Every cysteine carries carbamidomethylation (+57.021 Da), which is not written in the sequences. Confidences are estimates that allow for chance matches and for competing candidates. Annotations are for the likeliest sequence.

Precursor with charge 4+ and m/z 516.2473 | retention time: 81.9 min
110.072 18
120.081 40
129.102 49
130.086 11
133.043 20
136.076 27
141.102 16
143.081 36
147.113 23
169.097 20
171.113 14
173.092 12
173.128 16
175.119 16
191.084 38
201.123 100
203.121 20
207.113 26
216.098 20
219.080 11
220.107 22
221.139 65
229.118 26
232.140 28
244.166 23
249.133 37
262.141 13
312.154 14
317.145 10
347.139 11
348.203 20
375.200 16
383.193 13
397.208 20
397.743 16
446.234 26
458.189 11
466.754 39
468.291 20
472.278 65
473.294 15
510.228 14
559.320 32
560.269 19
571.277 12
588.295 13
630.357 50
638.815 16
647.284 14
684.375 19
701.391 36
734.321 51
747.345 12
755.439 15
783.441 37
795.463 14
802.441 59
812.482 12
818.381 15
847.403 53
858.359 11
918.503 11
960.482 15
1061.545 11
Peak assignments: 110.072: imm. H, 120.081: imm. F, 129.102: y1-H2O, 130.086: y1-NH3, 133.043: imm. C(cam), 147.113: y1, 216.098: a2, 244.166: y2, 458.189: b4, 560.269: y9²⁺, 571.277: b5
First choice: QDVDLCLVSSCEFKHPK
Conf.: 90%
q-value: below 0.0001
From protein: Microtubule-associated protein 1B (Map1b, P14873)
Protein positions: 2074-2090
Organism: Mus musculus
Measured neutral mass: 2060.960 Da
Order not fixed by the main ion series: Q1-D4, C6-V8, S9-H15
Probable second peptide in the scan: DITAALAAER, charge 2, m/z 515.78; its peaks: 175.119: y1, 229.118: b2, 375.200: y3, 446.234: y4, 559.320: y5, 630.357: y6, 701.391: y7, 802.441: y8

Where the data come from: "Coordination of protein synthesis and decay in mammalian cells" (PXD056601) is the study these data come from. Sample species: Mus musculus. The digesting enzyme was trypsin. Peptides were fragmented with HCD and the spectra were recorded on Orbitrap Exploris 480.